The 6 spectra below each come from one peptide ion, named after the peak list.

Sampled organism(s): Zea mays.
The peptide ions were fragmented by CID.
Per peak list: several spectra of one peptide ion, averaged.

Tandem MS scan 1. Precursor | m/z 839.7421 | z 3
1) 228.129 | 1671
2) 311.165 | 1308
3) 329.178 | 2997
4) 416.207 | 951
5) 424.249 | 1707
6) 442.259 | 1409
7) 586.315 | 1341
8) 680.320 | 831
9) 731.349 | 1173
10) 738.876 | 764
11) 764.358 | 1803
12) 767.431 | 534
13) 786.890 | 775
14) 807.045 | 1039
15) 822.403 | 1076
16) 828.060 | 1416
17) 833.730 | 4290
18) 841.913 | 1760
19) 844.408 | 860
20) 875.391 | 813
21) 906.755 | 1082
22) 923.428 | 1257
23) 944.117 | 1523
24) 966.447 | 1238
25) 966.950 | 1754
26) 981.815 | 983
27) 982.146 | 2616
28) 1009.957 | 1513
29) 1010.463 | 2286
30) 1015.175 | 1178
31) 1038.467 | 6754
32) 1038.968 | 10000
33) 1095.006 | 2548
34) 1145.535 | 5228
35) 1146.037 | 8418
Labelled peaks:
mz,ion
731.349,y6
680.320,y11^2
966.447,y17^2
1009.957,y18^2 +S
1038.467,y19^2 +G
1095.006,y20^2 +I
1145.535,y21^2 +T
228.129,b2 +VQ
329.178,b3 +T
442.259,b4 +I
586.315,b6 +GS
875.391,b9 +SSD
311.165,b3-H2O
424.249,b4-H2O
833.730,precursor-H2O^3
966.950,y17^2+i
1010.463,y18^2+i
1038.968,y19^2+i
1146.037,y21^2+i
Top candidate: VQTIGSSSDSPVLNWSQGHQFSR (90%)
Residues whose order the peaks leave open: V1-Q2, S7-D9, S10-V12, L13-Q17, G18-R23

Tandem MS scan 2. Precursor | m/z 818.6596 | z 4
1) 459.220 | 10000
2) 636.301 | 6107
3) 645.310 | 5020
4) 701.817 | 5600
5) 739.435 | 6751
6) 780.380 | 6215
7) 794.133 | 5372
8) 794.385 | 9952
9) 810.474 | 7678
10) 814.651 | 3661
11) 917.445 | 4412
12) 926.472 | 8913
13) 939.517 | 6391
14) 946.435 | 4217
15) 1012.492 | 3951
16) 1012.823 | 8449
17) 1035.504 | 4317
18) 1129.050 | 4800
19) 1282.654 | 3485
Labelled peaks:
mz,ion
739.435,y6
810.474,y7 +A
939.517,y8 +E
1282.654,y11 +SQQ
926.472,y17^2
1035.504,y19^2 +SM
1012.492,y27^3
780.380,b7
917.445,b8 +H
459.220,b8^2
645.310,b11^2 +VWS
636.301,b11-H2O^2
701.817,b12-H2O^2
1012.823,y27^3+i
Top candidate: VHSDDLLHVWSMPSTANVSQQEAPRPLEK (90%)
Residues whose order the peaks leave open: V1-H2, S3-L7, V9-W10, P13-V18, S19-Q21, P24-K29

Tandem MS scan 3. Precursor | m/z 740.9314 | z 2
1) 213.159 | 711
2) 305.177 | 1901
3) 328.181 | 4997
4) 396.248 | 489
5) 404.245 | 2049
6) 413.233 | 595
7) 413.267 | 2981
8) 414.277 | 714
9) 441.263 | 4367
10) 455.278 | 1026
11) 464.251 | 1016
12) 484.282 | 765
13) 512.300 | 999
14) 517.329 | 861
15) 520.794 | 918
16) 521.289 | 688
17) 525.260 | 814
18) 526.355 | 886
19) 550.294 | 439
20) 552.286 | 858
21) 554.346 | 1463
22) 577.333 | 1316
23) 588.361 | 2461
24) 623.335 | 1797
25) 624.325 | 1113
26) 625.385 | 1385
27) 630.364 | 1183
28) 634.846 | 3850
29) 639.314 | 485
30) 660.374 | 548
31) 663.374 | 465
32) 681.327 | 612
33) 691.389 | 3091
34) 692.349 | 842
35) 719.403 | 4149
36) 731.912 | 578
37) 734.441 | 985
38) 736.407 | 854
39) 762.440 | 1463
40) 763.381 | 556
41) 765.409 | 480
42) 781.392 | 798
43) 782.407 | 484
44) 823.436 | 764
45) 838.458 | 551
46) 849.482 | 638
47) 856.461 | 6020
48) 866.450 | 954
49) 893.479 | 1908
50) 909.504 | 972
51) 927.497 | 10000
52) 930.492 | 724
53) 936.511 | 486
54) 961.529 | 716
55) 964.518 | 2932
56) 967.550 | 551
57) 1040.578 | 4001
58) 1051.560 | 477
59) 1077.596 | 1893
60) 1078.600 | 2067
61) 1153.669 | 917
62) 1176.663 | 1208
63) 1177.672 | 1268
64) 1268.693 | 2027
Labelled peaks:
mz,ion
305.177,y3 +SAK
404.245,y4 +V
517.329,y5 +L
588.361,y6 +A
719.403,y7 +M
856.461,y8 +H
927.497,y9 +A
464.251,y9^2
1040.578,y10 +I
520.794,y10^2
1153.669,y11 +L
577.333,y11^2
1268.693,y12 +D
634.846,y12^2
691.389,y13^2 +L
213.159,b2 +VL
328.181,b3 +D
441.263,b4 +L
554.346,b5 +I
625.385,b6 +A
762.440,b7 +H
893.479,b8 +M
964.518,b9 +A
1077.596,b10 +L
1176.663,b11 +V
838.458,y8-H2O
413.267,a4
526.355,a5
734.441,a7
936.511,a9
731.912,precursor-H2O^2
413.233,int(DLIA)
455.278,int(LDLI)
414.277,a4+i
521.289,y10^2+i
1078.600,b10+i
1177.672,b11+i
Top candidate: VLDLIAHMALVSAK (99%)
Residues whose order the peaks leave open: S12-K14

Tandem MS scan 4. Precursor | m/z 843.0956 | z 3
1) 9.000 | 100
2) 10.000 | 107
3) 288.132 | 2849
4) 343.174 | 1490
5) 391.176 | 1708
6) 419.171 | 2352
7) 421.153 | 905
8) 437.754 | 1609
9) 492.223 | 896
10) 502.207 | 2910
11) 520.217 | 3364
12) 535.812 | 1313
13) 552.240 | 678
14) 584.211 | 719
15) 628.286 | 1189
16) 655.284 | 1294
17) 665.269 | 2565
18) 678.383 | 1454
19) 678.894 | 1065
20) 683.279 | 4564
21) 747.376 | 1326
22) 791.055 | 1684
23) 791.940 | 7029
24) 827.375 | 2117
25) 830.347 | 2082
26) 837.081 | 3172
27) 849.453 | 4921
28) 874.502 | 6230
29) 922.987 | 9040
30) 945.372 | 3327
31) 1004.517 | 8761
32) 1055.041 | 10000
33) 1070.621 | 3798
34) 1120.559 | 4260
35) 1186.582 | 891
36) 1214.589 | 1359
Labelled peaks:
mz,ion
678.383,y6
874.502,y8 +PV
437.754,y8^2
1070.621,y10 +PV
535.812,y10^2
678.894,y13^2 +TGK
791.940,y15^2 +PE
849.453,y16^2 +D
922.987,y17^2 +F
1004.517,y18^2 +Y
1055.041,y19^2 +T
1120.559,y20^2 +M
747.376,y20^3
791.055,y21^3 +M
1214.589,y22^2 +G
288.132,b3 +VGM
419.171,b4 +M
520.217,b5 +T
683.279,b6 +Y
830.347,b7 +F
945.372,b8 +D
827.375,b15^2
502.207,b5-H2O
665.269,b6-H2O
391.176,a4
492.223,a5
655.284,a6
837.081,precursor-H2O^3
421.153,int(GMMT)
Top candidate: VGMMTYFDPETGKPVPVTVVGFR (99%)
Residues whose order the peaks leave open: P9-E10, T11-K13, P14-V15, P16-V17, T18-R23

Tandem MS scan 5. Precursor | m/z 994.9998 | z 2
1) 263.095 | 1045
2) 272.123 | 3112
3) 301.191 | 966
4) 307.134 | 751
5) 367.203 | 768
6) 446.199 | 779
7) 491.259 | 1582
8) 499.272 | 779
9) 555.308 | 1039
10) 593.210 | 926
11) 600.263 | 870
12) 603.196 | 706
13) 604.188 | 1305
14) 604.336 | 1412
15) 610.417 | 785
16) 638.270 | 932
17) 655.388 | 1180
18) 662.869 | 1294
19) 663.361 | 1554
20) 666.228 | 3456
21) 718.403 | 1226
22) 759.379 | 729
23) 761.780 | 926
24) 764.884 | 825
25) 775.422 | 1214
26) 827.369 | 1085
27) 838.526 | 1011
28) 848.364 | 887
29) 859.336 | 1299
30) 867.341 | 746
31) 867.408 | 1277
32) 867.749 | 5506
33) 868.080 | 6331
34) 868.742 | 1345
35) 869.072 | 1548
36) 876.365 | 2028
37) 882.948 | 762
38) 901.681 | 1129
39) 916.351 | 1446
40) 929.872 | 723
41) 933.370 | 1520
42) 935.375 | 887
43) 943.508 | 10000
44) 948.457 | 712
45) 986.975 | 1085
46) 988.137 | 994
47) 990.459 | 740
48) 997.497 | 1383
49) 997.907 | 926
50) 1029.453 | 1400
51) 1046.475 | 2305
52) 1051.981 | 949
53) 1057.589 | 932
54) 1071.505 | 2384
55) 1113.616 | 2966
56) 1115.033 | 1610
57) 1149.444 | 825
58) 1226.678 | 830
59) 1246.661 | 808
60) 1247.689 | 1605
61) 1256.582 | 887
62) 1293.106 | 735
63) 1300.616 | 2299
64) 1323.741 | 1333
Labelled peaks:
mz,ion
491.259,y4
604.336,y5 +L
943.508,y8 +PEL
1113.616,y10 +GL
1226.678,y11 +I
1323.741,y12 +P
666.228,b6
876.365,b8 +PI
933.370,b9 +G
1046.475,b10 +L
859.336,b8-NH3
916.351,b9-NH3
1029.453,b10-NH3
848.364,a8
Top candidate: YDDTGNPIGLPELLTSQR (90%)
Residues whose order the peaks leave open: Y1-N6, P11-L13, T15-R18

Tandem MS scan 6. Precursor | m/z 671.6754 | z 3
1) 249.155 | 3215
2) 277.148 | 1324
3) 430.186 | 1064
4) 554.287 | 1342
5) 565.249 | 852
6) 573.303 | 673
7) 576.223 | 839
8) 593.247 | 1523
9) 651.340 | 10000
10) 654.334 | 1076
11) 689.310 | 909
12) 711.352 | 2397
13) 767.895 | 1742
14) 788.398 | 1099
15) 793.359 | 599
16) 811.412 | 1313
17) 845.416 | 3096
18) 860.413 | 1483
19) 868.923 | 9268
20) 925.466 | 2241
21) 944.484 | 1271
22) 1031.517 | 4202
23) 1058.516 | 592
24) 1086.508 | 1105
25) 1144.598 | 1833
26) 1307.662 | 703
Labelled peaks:
mz,ion
554.287,y4
651.340,y5 +P
788.398,y6 +H
845.416,y7 +G
944.484,y8 +V
1031.517,y9 +S
1144.598,y10 +L
1307.662,y11 +Y
654.334,y11^2
711.352,y12^2 +N
767.895,y13^2 +I
811.412,y14^2 +S
868.923,y15^2 +N[+0.9840]
925.466,y16^2 +L
277.148,b2 +YL
860.413,y15-NH3^2
689.310,b6-NH3
249.155,a2
430.186,int(N[+0.9840]SIN)
Top candidate: YLN[+0.9840]SINYLSVGHPPFYK (99%)
Residues whose order the peaks leave open: P14-K17